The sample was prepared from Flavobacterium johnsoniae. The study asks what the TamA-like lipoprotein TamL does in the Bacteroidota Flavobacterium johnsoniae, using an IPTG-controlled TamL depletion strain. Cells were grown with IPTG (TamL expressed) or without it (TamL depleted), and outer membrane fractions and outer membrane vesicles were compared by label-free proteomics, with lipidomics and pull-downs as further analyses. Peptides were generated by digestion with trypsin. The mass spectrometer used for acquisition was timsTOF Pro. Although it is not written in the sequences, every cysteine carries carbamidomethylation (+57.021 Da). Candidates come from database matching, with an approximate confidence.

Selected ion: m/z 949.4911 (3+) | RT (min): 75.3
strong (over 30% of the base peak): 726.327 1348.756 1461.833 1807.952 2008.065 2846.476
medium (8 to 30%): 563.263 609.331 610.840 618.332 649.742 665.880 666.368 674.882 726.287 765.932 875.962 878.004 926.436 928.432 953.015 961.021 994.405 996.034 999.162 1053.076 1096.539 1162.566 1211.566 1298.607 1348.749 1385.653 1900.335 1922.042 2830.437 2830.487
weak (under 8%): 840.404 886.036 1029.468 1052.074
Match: IPSLITSHSPTTIISSDGISIYQMER
Reliability: 0.90
Alternatives: none found
Modified residues: none; Chemical formula: C124H204N32O42S; Intensity explained: 64%; From protein: AAA ATPase (Fjoh_4877, A5FA88); Protein positions: 311-336; Protein's organism: Flavobacterium johnsoniae; Neutral mass: 2845.451 Da
Labelled peaks:
m/z 563.263: y4
m/z 726.327: y5
m/z 926.436: y7
m/z 1096.539: y9
m/z 1211.566: y10
m/z 1298.607: y11
m/z 1385.653: y12
m/z 618.332: b12^2
m/z 1348.749: b13
m/z 674.882: b13^2
m/z 1461.833: b14
m/z 875.962: b17^2
m/z 1807.952: b18
m/z 961.021: b19^2
m/z 2008.065: b20
m/z 609.331: b12-H2O^2
m/z 665.880: b13-H2O^2
m/z 765.932: b15-H2O^2
m/z 1052.074: b21-H2O^2
m/z 2846.476: p